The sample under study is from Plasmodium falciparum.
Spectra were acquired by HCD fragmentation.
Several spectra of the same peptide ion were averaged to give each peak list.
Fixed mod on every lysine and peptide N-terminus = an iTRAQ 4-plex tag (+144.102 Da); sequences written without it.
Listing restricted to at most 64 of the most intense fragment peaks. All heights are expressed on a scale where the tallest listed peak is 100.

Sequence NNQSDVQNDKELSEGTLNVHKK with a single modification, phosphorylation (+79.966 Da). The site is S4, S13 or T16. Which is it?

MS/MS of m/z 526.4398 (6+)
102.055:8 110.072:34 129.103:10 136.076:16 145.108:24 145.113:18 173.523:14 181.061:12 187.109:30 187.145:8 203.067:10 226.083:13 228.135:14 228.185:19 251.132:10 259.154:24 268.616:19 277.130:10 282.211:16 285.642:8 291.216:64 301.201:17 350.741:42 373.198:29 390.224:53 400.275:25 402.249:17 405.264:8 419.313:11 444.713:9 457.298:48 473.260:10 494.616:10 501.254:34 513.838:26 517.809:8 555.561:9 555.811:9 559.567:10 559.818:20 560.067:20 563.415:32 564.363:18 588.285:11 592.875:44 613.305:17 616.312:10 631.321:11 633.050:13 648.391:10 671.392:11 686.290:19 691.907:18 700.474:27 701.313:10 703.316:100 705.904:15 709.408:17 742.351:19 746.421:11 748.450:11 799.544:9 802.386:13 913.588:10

The observation of y7^2 at 564.363 and y8^2 at 592.875 is consistent with S13 and inconsistent with T16. Localization to S13 is in line with b4 at 588.285, b5 at 703.316 and b6 at 802.386; localization to S4 is not. The position is S13, as in NNQSDVQNDKELS[+79.9663]EGTLNVHKK.

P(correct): 0.85
Next best: NNQSDVQNDKELSEGT[+79.9663]LNVHKK (confidence 0.15)
Fragment ions for the first candidate:
- 703.316: b5
- 291.216: y1
- 457.298: y5^2
- 592.875: y8^2
- 350.741: y3^2
- 110.072: imm H
- 501.254: b3
- 563.415: y2
- 373.198: b2
- 700.474: y3
- 513.838: y6^2
- 400.275: y4^2
- 145.108: tag ion
- 259.154: b1
- 686.290: b5-NH3
- 564.363: y7^2
- 691.907: y10-H3PO4^2
- 402.249: KE internal
- 282.211: y2^2
- 228.135: VQ internal
- 802.386: b6
- 748.450: y11-H3PO4^2
- 631.321: NDKE internal
- 588.285: b4
- 913.588: y5
- 473.260: a3
- 648.391: y9-H2O^2
- 203.067: SD internal
- 799.544: y4
- 102.055: imm E